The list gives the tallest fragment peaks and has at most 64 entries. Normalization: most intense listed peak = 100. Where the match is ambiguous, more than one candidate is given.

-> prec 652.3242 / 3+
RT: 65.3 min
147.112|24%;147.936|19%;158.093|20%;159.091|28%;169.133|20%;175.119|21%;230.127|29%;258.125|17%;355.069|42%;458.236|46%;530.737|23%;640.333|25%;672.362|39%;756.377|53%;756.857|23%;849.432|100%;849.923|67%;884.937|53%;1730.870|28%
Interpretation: WASVPRDPSTGETLPEGR
Reliability: probable, 90%
Mods: none; Calculated mass: 1953.9545 Da; Precursor mass error: -1.9 ppm; Protein match: Uncharacterized protein (BATR1942_06335, A0ABM5LWX4); Protein positions: 344-361; Protein's organism: Bacillus atrophaeus; Neutral mass: 1953.951 Da
Peak annotations:
158.093 y1-NH3
159.091 Imm-W
175.119 y1
230.127 a2
258.125 b2
458.236 y4
672.362 y6
756.377 y14(2+)
849.432 y16(2+)
884.937 y17(2+)

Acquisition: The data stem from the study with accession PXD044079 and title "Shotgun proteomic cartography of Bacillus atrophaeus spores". The sample is from Bacillus atrophaeus ATCC 9372. Recorded for this sample: strain: ATCC 9372; material: spores; extract: SDS-PAGE single band, trypsin digest. Protein cleavage by trypsin. Analysis was carried out on Q Exactive HF.